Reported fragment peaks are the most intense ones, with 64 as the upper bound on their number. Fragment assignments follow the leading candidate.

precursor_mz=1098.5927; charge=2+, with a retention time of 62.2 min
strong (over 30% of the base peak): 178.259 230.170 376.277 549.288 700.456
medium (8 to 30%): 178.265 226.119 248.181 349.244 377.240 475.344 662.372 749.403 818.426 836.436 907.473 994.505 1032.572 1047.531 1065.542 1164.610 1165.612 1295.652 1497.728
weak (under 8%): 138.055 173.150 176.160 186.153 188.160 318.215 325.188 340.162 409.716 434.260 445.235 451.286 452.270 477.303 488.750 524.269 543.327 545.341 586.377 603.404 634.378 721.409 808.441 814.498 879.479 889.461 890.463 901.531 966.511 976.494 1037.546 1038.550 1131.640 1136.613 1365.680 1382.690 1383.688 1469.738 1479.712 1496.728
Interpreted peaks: int PQ at 226.119; tag ion at 230.170; int PQV at 325.188; int NPQ at 340.162; a1 at 349.244; y1 at 376.277; b1 at 377.240; b2 at 434.260; y2 at 475.344; b3 at 549.288; y3-NH3 at 586.377; y3 at 603.404; a4 at 634.378; b4 at 662.372; y4 at 700.456; a5 at 721.409; b5 at 749.403; a6 at 808.441; y5 at 814.498; b6-H2O at 818.426; b6 at 836.436; a7 at 879.479; b7-H2O at 889.461; b7-H2O+i at 890.463; y6 at 901.531; b7 at 907.473; a8 at 966.511; b8-H2O at 976.494; b8 at 994.505; y7 at 1032.572; a9 at 1037.546; a9+i at 1038.550; b9-H2O at 1047.531; b9 at 1065.542; y8 at 1131.640; a10 at 1136.613; b10 at 1164.610; b10+i at 1165.612; b11 at 1295.652; b12 at 1382.690; b12+i at 1383.688; b13-NH3 at 1479.712; b13 at 1496.728
Candidate: (+229.16)-FGDLSSASAVMSNPQVK(+229.16) (0.99)
Mods: a TMT 6/10/11-plex tag on the N-terminus and a TMT 6/10/11-plex tag on K17; Calculated mass: 2195.1662 Da; Bonds covered: 16 of 16; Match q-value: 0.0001

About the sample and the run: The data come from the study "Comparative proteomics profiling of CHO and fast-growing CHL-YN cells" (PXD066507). The biological source of the sample is Cricetulus griseus. Sample details: tmt channels: CHO-K1-IgG cells, CHL-YN-IgG cells, lung tissue (triplicates); fraction: 24. The enzyme used for digestion was trypsin. Tandem mass spectra were obtained on Orbitrap Fusion Lumos by means of HCD fragmentation.